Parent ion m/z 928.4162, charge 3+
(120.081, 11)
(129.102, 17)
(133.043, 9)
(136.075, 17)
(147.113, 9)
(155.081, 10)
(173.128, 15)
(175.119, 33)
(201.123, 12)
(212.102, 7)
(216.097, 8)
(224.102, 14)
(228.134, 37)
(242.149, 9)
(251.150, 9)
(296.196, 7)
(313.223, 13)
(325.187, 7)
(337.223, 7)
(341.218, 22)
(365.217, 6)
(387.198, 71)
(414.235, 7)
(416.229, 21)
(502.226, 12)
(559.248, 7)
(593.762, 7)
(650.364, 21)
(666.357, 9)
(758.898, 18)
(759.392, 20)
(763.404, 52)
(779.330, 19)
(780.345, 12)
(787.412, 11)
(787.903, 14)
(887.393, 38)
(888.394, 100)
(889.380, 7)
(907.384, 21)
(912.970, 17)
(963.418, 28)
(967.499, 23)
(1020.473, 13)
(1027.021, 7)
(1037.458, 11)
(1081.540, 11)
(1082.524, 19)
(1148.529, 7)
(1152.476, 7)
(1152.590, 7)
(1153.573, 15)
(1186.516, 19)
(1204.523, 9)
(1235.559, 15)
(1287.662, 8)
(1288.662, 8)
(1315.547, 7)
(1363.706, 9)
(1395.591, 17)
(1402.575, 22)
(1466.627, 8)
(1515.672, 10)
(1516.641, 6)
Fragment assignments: y1 +R = 175.119 | y3 +PD = 387.198 | y4 +D = 502.226 | y6 +NY = 779.330 | y7 +Q = 907.384 | y8 +L = 1020.473 | y9 +Q = 1148.529 | y10 +S = 1235.559 | y11 +C[Carbamidomethyl] = 1395.591 | y12 +A = 1466.627 | b9 = 963.418 | b12 +PGS = 1204.523 | y7-H2O = 889.380 | b12-H2O = 1186.516 | immonium F = 120.081 | immonium C(cam) = 133.043 | immonium Y = 136.075
Possible identities: {"YPGTPADFNPGSLAC[Carbamidomethyl]SQLQNYDPDR": 0.99}
Chemical formula: C120H175N33O42S | Calculated monoisotopic mass: 2782.2293 Da | Precursor error: -0.9 ppm | Explained intensity: 30% | Cleavages seen: 12 of 24 | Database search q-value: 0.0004 | Protein: A-kinase anchor protein 9 (AKAP9, Q99996) | Order not shown by the fragments: Y1-N9, P10-S12, N20-Y21, P23-D24

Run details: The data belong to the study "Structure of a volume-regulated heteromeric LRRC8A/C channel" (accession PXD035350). Organisms in this study: Homo sapiens and Mus musculus. The digest was prepared with trypsin. Source instrument: Orbitrap Exploris 480.